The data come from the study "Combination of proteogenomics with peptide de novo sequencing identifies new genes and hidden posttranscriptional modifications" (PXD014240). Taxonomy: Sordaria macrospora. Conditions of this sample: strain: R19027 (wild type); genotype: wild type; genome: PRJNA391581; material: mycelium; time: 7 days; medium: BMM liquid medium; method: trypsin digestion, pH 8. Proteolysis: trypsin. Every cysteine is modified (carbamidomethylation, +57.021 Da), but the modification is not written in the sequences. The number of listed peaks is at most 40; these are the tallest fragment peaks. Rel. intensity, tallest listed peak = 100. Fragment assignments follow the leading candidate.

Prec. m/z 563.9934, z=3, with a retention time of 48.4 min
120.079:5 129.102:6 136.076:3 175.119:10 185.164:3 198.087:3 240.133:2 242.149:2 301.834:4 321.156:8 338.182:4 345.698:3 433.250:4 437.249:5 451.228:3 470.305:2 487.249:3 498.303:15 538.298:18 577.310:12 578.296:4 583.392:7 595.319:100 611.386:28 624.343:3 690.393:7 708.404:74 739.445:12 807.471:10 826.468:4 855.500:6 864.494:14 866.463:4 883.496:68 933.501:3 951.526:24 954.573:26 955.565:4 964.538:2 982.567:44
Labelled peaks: 175.119 y1+, 338.182 y2+, 437.249 y3+, 538.298 y4+, 595.319 y5+, 708.404 y6+, 807.471 y7+, 864.494 y8+, 951.526 y9+, 498.303 b4+, 611.386 b5+, 739.445 b6+, 883.496 b8+, 982.567 b9+, 321.156 y2-NH3+, 577.310 y5-H2O+, 578.296 y5-NH3+, 690.393 y6-H2O+, 345.698 y6-H2O++, 120.079 b2-NH3++, 433.250 b8-H2O++, 470.305 a4+, 583.392 a5+, 855.500 a8+, 954.573 a9+, 242.149 IQ internal, 136.076 imm(Y)
Call: VRELIQSGVIGTVYR
Est. probability: 0.99
Mods: none
Precursor error: +0.6 ppm
Protein's organism: Sordaria macrospora
Measured neutral mass: 1688.958 Da